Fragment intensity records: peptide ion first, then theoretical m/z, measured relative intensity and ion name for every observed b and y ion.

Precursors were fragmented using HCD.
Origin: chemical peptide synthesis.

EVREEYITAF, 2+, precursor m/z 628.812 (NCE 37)
- 166.086 = 1000 (y1)
- 229.118 = 20 (b2)
- 237.123 = 267 (y2)
- 338.171 = 17 (y3)
- 385.219 = 63 (b3)
- 403.688 = 14 (b6^2+)
- 510.753 = 30 (b8^2+)
- 514.262 = 92 (b4)
- 643.305 = 677 (b5)
- 806.368 = 935 (b6)
- 919.452 = 240 (b7)
- 1020.500 = 143 (b8)
- 1091.537 = 43 (b9)

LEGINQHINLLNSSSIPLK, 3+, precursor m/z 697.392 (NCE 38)
- 147.113 = 256 (y1)
- 243.134 = 312 (b2)
- 260.197 = 168 (y2)
- 300.155 = 187 (b3)
- 357.250 = 1000 (y3)
- 396.704 = 13 (b7^2+)
- 470.334 = 59 (y4)
- 510.267 = 42 (b9^2+)
- 527.282 = 10 (b5)
- 557.366 = 30 (y5)
- 566.809 = 15 (b10^2+)
- 644.398 = 47 (y6)
- 655.341 = 10 (b6)
- 718.417 = 14 (y13^2+)
- 731.430 = 68 (y7)
- 792.400 = 64 (b7)
- 839.468 = 8 (y15^2+)
- 845.473 = 142 (y8)
- 905.484 = 23 (b8)
- 924.521 = 16 (y17^2+)
- 958.557 = 47 (y9)
- 1019.527 = 61 (b9)
- 1071.641 = 12 (y10)
- 1132.611 = 57 (b10)
- 1185.684 = 55 (y11)
- 1298.768 = 24 (y12)
- 1435.827 = 13 (y13)

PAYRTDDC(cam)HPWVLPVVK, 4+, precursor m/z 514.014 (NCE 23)
- 147.113 = 144 (y1)
- 169.097 = 19 (b2)
- 173.128 = 32 (y3^2+)
- 246.181 = 28 (y2)
- 352.672 = 27 (b6^2+)
- 410.185 = 126 (b7^2+)
- 442.302 = 34 (y4)
- 467.200 = 76 (b11^3+)
- 469.297 = 1000 (y8^2+)
- 537.917 = 80 (b13^3+)
- 555.386 = 38 (y5)
- 558.730 = 538 (b9^2+)
- 617.842 = 122 (y10^2+)
- 628.986 = 266 (y15^3+)
- 652.665 = 361 (y16^3+)
- 654.455 = 184 (y6)
- 675.355 = 30 (y11^2+)
- 749.830 = 36 (b12^2+)
- 806.372 = 116 (b13^2+)
- 904.433 = 93 (b15^2+)
- 937.587 = 28 (y8)
- 979.394 = 88 (b8)

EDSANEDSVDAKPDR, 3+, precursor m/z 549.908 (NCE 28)
- 175.119 = 131 (y1)
- 245.077 = 167 (b2)
- 293.669 = 47 (y5^2+)
- 351.182 = 56 (y6^2+)
- 387.199 = 216 (y3)
- 400.717 = 59 (y7^2+)
- 444.233 = 237 (y8^2+)
- 501.746 = 355 (y9^2+)
- 566.267 = 583 (y10^2+)
- 586.331 = 95 (y5)
- 623.289 = 1000 (y11^2+)
- 658.807 = 292 (y12^2+)
- 679.789 = 86 (b13^2+)
- 701.358 = 90 (y6)
- 702.323 = 500 (y13^2+)

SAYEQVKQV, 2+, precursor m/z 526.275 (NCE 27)
- 118.086 = 509 (y1)
- 159.076 = 910 (b2)
- 246.145 = 373 (y2)
- 322.140 = 367 (b3)
- 374.240 = 728 (y3)
- 447.240 = 766 (y7^2+)
- 451.182 = 236 (b4)
- 467.735 = 185 (b8^2+)
- 473.308 = 334 (y4)
- 579.241 = 214 (b5)
- 601.367 = 637 (y5)
- 678.309 = 583 (b6)
- 730.409 = 802 (y6)
- 893.473 = 1000 (y7)
- 934.463 = 530 (b8)

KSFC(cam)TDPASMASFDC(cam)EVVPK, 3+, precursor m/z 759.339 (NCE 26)
- 147.113 = 84 (y1)
- 244.166 = 1000 (y2)
- 343.234 = 233 (y3)
- 497.719 = 73 (b9^2+)
- 598.757 = 138 (b11^2+)
- 731.376 = 165 (y6)
- 739.308 = 154 (b6)
- 846.403 = 292 (y7)
- 907.398 = 185 (b8)
- 967.392 = 159 (b17^2+)
- 993.471 = 253 (y8)
- 994.430 = 354 (b9)
- 1080.503 = 424 (y9)
- 1125.470 = 140 (b10)
- 1151.540 = 78 (y10)
- 1196.507 = 60 (b11)

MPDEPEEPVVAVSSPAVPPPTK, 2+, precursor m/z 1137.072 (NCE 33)
- 147.113 = 18 (y1)
- 229.101 = 12 (b2)
- 248.160 = 18 (y2)
- 344.127 = 65 (b3)
- 345.213 = 121 (y3)
- 442.266 = 306 (y4)
- 473.170 = 121 (b4)
- 539.319 = 1000 (y5)
- 699.265 = 39 (b6)
- 806.477 = 51 (y8)
- 828.308 = 90 (b7)
- 980.541 = 39 (y10)
- 1024.429 = 30 (b9)
- 1079.609 = 24 (y11)
- 1123.498 = 30 (b10)
- 1150.647 = 35 (y12)
- 1194.535 = 29 (b11)
- 1249.715 = 28 (y13)
- 1445.836 = 71 (y15)

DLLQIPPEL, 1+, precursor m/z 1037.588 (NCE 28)
- 229.118 = 45 (b2)
- 342.202 = 69 (b3)
- 358.197 = 35 (y3)
- 455.250 = 1000 (y4)
- 470.261 = 158 (b4)
- 568.334 = 40 (y5)
- 583.345 = 52 (b5)

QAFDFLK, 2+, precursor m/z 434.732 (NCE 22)
- 147.113 = 609 (y1)
- 200.103 = 144 (b2)
- 260.197 = 365 (y2)
- 335.184 = 821 (y5^2+)
- 347.171 = 22 (b3)
- 370.703 = 74 (y6^2+)
- 407.265 = 740 (y3)
- 462.198 = 21 (b4)
- 522.292 = 1000 (y4)
- 609.267 = 14 (b5)
- 669.361 = 847 (y5)
- 722.351 = 26 (b6)
- 740.398 = 175 (y6)